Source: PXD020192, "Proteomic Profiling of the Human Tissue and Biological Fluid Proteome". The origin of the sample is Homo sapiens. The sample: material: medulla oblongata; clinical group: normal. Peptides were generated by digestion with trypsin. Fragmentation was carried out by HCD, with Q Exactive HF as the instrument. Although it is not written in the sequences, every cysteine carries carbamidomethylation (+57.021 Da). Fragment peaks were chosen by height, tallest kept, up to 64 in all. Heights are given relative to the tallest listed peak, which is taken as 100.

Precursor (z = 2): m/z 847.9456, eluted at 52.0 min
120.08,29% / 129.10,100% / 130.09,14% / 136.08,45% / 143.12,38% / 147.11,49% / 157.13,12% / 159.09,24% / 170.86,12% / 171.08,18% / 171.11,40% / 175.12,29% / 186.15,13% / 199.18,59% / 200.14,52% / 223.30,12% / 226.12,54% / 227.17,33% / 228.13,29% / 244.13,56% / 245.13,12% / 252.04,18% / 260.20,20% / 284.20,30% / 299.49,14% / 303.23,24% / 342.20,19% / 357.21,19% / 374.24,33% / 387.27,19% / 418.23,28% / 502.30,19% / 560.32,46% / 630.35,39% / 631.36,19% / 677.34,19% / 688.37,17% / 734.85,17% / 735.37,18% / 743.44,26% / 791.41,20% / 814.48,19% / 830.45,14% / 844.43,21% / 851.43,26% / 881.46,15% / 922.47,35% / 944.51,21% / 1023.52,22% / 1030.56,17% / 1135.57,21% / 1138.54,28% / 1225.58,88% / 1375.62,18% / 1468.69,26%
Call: LLDKSDTAYQWNLK, 99%
Mass error: +5.4 ppm; Share of listed intensity explained: 57%; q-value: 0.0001; Order taken from the database: none
Peak assignments: 129.10 -> y1-H2O, 130.09 -> y1-NH3, 136.08 -> imm Y, 147.11 -> y1, 159.09 -> imm W, 199.18 -> a2, 200.14 -> NL-CO internal, 227.17 -> b2, 228.13 -> NL internal, 244.13 -> DK internal, 260.20 -> y2, 342.20 -> b3, 357.21 -> y3-NH3, 374.24 -> y3, 560.32 -> y4, 677.34 -> y11²⁺, 688.37 -> y5, 734.85 -> y12²⁺, 844.43 -> b8, 851.43 -> y6, 922.47 -> y7, 1023.52 -> y8, 1138.54 -> y9, 1225.58 -> y10, 1468.69 -> y12